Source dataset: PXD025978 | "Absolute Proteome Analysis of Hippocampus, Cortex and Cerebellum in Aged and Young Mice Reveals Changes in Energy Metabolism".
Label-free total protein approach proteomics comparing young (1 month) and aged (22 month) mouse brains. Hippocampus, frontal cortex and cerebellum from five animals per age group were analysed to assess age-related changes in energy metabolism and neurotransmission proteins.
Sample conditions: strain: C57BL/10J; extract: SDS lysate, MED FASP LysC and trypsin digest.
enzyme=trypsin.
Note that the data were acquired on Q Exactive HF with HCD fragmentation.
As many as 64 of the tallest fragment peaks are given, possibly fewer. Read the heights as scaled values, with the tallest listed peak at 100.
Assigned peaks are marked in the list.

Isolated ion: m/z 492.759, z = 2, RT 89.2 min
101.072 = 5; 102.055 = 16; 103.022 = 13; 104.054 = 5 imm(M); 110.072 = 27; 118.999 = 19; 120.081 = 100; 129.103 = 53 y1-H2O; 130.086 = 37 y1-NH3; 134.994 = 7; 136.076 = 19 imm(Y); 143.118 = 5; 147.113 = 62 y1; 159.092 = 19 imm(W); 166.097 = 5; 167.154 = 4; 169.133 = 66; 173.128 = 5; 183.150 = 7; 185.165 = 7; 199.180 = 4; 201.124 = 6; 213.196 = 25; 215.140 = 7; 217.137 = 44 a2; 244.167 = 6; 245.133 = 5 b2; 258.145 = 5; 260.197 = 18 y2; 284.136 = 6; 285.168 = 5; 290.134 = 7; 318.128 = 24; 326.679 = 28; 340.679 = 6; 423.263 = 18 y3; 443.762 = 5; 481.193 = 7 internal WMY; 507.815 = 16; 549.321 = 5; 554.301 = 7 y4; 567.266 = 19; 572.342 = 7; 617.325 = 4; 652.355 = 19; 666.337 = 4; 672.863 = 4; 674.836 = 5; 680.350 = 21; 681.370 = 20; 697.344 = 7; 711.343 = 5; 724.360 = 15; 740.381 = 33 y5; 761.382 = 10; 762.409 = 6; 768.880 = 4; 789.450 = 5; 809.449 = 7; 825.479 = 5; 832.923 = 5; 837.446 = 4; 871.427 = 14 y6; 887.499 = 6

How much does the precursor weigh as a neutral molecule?
M = (m/z − 1.00728) × 2 = 983.503 Da.

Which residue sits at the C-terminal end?
Lysine, written K.

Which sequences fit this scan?
1. LMWMYLK 99%

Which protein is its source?
Coiled-coil domain-containing protein 127 (Ccdc127, Q3TC33), residues 233 to 239.

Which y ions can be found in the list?
y1, y2, y3, y4, y5 and y6.

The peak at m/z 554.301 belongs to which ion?
You are looking at y4 at m/z 554.301, which corresponds to the last 4 residues (MYLK), charge 1+.

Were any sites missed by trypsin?
No.